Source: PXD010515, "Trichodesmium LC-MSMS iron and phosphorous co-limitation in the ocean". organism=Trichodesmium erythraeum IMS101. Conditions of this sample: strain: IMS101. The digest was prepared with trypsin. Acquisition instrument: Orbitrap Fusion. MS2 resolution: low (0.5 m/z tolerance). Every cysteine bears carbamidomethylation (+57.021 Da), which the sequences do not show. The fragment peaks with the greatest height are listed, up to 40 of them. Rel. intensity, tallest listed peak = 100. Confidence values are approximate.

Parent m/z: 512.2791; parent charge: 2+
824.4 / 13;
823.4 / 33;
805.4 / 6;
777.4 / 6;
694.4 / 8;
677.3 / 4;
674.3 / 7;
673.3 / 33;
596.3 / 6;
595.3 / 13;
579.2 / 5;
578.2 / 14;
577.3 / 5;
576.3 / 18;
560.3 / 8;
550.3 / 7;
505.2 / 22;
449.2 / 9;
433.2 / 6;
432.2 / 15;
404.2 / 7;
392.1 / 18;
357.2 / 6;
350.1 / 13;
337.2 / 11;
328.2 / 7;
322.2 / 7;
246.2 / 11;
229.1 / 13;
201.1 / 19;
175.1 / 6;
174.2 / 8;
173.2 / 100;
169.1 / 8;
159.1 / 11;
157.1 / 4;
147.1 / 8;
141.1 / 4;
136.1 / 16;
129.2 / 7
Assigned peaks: y1+ = 147.1; y2+ = 246.2; y3+ = 432.2; y4+ = 595.3; y5+ = 694.4; y6+ = 823.4; b2+ = 201.1; y1-H2O+ = 129.2; y2-NH3+ = 229.1; y4-NH3+ = 578.2; y5-NH3+ = 677.3; y6-H2O+ = 805.4; a2+ = 173.2; Imm-Y = 136.1; Imm-W = 159.1; y4-NH3+ 13C = 579.2; y4+ 13C = 596.3; y6+ 13C = 824.4
Proposed sequence: TVEVYWVK 0.99
Mods: none; Calculated mass: 1022.5437 Da; Precursor error: -0.0 ppm; Share of listed intensity explained: 58%; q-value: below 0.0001; Protein: GerMN domain-containing protein (Tery_1316, Q116D4); Taxon: Trichodesmium erythraeum; Observed mass: 1022.544 Da; Order taken from the database: T1-V2